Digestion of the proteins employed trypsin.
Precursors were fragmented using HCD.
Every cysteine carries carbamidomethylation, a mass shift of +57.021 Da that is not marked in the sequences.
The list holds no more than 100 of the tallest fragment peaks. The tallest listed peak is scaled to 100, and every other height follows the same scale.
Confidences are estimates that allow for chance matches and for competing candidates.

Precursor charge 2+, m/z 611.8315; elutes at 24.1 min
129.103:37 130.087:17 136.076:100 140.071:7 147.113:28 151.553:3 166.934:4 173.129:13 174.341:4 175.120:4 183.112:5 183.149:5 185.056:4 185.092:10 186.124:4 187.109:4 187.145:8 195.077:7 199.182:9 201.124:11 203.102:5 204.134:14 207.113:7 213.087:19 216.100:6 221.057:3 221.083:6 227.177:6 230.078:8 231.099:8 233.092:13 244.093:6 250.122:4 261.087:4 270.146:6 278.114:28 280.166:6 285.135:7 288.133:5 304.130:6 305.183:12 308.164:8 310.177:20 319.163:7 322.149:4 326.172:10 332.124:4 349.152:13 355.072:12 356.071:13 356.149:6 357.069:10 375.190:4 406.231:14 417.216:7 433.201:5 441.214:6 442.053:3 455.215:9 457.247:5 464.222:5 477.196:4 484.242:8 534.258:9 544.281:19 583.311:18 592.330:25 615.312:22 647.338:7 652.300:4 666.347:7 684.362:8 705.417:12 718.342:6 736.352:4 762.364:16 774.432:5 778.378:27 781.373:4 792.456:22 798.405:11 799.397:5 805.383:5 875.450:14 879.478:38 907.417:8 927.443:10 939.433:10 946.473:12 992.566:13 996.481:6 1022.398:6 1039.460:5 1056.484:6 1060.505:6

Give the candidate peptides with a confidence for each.
- ETLSSLSVTTGK, secure

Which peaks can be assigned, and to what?
y1 +K at 147.113; y2 +G at 204.134; y3 +T at 305.183; y4 +T at 406.231; y6 +SV at 592.330; y7 +L at 705.417; y8 +S at 792.456; y9 +S at 879.478; y10 +L at 992.566; b2 +ET at 231.099; y1-H2O at 129.103; y1-NH3 at 130.087; y2-H2O at 186.124; y2-NH3 at 187.109; y8-H2O at 774.432; b2-H2O at 213.087; b3-H2O at 326.172; a2 at 203.102; int(SSLS) at 375.190

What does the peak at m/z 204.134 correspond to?
The peak at m/z 204.134 is assigned to y2, which represents the last 2 residues (GK), charge 1+.

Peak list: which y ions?
y1, y2, y3, y4, y6, y7, y8, y9 and y10.

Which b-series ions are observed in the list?
b2.

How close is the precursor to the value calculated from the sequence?
The calculated m/z is 611.8299, so the error is +2.6 ppm.